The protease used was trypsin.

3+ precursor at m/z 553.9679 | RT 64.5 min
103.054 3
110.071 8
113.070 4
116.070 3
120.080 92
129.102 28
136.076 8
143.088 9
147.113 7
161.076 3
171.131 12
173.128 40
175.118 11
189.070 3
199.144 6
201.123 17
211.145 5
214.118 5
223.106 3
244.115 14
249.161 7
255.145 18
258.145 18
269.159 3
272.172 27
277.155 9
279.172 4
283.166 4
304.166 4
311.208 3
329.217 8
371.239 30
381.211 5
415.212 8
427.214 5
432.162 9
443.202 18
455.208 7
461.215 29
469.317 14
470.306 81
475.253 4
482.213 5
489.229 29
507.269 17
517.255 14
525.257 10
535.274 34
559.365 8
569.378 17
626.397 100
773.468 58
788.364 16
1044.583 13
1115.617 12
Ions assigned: {"y6": 626.40, "F immonium": 120.08, "y4": 470.31, "y7": 773.47, "a2": 173.13, "y3": 371.24, "y2": 272.17, "b3": 258.15, "y2-NH3": 255.15, "b2": 201.12, "y5": 569.38, "b9": 788.36, "y10": 1044.58, "y11": 1115.62, "y1": 175.12, "internal VV": 199.14, "internal GVG": 214.12, "internal VFG": 304.17, "internal GM-CO": 161.08, "internal GM": 189.07}
Peptide: SLGVGMAGDVFGVVVPR (secure, 99%)
Mods: none | Precursor error: +0.3 ppm | Explained intensity: 61% | Bond coverage: 12 of 16 | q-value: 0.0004